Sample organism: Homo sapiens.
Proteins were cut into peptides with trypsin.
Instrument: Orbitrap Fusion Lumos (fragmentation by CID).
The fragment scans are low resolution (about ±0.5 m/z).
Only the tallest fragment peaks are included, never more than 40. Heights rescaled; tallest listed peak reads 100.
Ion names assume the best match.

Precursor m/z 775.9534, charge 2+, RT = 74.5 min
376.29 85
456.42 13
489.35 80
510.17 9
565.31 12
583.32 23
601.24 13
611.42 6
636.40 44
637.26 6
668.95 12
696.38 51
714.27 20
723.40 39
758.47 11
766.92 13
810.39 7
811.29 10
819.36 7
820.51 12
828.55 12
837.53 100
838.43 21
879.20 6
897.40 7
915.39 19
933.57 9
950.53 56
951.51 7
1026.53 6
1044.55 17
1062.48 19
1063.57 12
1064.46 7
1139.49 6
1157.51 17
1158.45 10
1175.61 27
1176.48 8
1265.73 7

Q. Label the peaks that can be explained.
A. 376.29 (y1); 489.35 (y2); 636.40 (y3); 723.40 (y4); 837.53 (y5); 950.53 (y6); 1265.73 (y9); 668.95 (y10^2+); 601.24 (b6); 714.27 (b7); 915.39 (b9); 1062.48 (b10); 1175.61 (b11); 819.36 (y5-H2O); 820.51 (y5-NH3); 933.57 (y6-NH3); 583.32 (b6-H2O); 696.38 (b7-H2O); 810.39 (b8-H2O); 811.29 (b8-NH3); 897.40 (b9-H2O); 1044.55 (b10-H2O); 1157.51 (b11-H2O); 766.92 (p-H2O^2+); 637.26 (y3 iso1); 838.43 (y5 iso1); 951.51 (y6 iso1); 1158.45 (b11-H2O iso1); 1176.48 (b11 iso1)

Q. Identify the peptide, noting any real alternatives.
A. TIADSLINSFLK(+229.16)
Estimated confidence: 99%
Other possibilities: none close

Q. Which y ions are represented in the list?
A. y1, y2, y3, y4, y5, y6, y9 and y10.